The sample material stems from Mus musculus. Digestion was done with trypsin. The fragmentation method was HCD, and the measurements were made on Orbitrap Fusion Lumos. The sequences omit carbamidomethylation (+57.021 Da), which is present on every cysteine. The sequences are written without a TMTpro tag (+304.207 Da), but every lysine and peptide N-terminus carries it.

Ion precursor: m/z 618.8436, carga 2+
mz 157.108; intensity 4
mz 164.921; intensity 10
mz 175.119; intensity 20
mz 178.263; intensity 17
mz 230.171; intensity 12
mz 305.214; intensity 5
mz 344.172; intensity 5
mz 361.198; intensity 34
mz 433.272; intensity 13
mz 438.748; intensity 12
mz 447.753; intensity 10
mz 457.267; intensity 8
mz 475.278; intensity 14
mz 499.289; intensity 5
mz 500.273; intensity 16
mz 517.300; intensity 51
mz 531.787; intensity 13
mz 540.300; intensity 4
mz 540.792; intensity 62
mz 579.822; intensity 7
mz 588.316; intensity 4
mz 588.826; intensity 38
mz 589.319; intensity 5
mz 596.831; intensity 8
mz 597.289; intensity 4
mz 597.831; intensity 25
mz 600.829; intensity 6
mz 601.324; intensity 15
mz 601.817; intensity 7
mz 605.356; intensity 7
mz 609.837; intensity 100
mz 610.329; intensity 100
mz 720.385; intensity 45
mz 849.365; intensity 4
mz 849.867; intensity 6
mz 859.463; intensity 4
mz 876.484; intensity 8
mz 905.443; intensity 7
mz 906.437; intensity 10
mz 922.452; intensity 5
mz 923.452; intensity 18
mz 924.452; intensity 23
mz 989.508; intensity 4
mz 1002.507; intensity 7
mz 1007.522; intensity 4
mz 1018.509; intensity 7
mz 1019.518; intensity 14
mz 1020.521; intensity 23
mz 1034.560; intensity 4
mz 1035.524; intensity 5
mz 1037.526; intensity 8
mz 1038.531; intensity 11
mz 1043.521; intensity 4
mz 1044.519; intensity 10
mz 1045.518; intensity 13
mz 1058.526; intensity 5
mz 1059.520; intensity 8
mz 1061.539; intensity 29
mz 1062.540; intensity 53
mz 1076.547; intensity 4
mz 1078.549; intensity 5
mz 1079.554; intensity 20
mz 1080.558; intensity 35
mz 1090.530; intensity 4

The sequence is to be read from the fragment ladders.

Converting the precursor at m/z 618.8436 (2+) to neutral mass gives 1235.673 Da.

The y series goes from the C-terminus, and its starting value is water plus a proton (19.018):
y1 175.119: +156.101 = R
y2 361.198: +186.079 = W
y3 517.300: +156.102 = R
From: last y ion; to: whole peptide (MH+); difference: 719.38 = a gap, not read here

The b ladder begins at 1.007 (a proton) and is read from the N-terminus:
b1 433.272: +432.265 = Q with the terminal +304.21
b3 605.356: +172.084 = possibly A + T (order not shown)
b4 720.385: +115.029 = D
b5 876.484: +156.099 = R
Last b ion to whole peptide (MH+, less water): 342.19 = possibly R + W (order not shown)

That gives Q(172.084 Da)DRWR; these steps do not settle the rest.

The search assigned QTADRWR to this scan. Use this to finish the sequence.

TA weighs 172.085, for the gap of 172.084.
Peptide mass: 1235.670 Da (calculated).

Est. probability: 95%
Peak assignments: prec-H2O(2+) = 609.837; prec-NH3(2+) = 610.329; y3 = 517.300; b4 = 720.385; y2 = 361.198; y1 = 175.119; y3-NH3 = 500.273; b6(2+) = 531.787; b1 = 433.272; b5(2+) = 438.748; b5 = 876.484; b3 = 605.356; y2-NH3 = 344.172; y3-H2O = 499.289; intact tag = 305.214; y1-H2O = 157.108; b5-NH3 = 859.463